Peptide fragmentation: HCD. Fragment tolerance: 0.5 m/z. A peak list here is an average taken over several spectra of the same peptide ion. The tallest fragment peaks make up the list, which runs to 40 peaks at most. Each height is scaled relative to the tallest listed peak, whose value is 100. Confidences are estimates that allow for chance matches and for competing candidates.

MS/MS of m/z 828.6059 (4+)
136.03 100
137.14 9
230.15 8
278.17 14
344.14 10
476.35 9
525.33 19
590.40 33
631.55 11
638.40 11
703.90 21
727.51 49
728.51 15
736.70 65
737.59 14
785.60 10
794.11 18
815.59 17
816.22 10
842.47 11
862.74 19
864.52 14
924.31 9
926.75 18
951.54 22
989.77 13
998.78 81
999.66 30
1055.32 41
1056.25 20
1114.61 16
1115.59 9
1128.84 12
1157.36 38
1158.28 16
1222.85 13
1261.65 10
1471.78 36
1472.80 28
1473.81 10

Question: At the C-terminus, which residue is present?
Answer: The residue is arginine (R).

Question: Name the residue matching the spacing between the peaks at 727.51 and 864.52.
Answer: They sit 137.01 apart, and that matches histidine (H) (residue mass 137.06).

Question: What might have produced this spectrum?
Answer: GGYSC[Carbamidomethyl]NNDMGFLGSAGHDPLFYSHHSNVDR
Posterior probability: 99%

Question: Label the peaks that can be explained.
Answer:
136.03,Y immonium
278.17,b3
476.35,y8^2
525.33,b5
590.40,y5
631.55,y10^2
703.90,y19^3
727.51,y6
728.51,y6 M+1
736.70,y12^2
794.11,y13^2
815.59,y22^3
862.74,y14^2 or b24^3
864.52,y7
926.75,y16^2
951.54,y8
989.77,y18-18^2
998.78,y18^2
1055.32,y19^2
1114.61,y9
1115.59,y9 M+1
1128.84,y20^2
1157.36,y21^2
1222.85,y22^2
1261.65,y10
1471.78,y12
1472.80,y12 M+1

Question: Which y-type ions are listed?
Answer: y5, y6, y7, y8, y9, y10, y12, y13, y16, y18, y19, y20, y21 and y22.

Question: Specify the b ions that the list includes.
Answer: b3 and b5.